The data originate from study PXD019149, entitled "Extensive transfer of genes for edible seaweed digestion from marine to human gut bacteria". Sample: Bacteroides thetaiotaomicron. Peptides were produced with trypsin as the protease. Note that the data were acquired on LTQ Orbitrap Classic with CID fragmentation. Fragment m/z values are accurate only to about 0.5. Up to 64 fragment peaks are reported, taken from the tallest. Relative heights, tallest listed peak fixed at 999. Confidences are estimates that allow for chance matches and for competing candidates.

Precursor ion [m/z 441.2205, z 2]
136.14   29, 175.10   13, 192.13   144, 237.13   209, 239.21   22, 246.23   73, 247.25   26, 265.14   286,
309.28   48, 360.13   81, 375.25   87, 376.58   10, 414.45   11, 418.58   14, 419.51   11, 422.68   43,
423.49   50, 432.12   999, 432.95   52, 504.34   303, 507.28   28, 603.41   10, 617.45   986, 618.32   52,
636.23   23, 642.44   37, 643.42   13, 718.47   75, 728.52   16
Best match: YTIEEAR
Assignment confidence: 0.50
Lower-ranked matches: YTLEEAR (0.50)
I/L variants: identical fragment masses.
Neutral mass: 880.426 Da
Fragment annotation under the best match: 175.10 is y1, 246.23 is y2, 375.25 is y3, 504.34 is y4, 617.45 is y5, 309.28 is y5(2+), 718.47 is y6, 265.14 is b2, 507.28 is b4, 636.23 is b5, 237.13 is a2, 360.13 is b3-H2O or y6(2+), 432.12 is precursor-H2O(2+)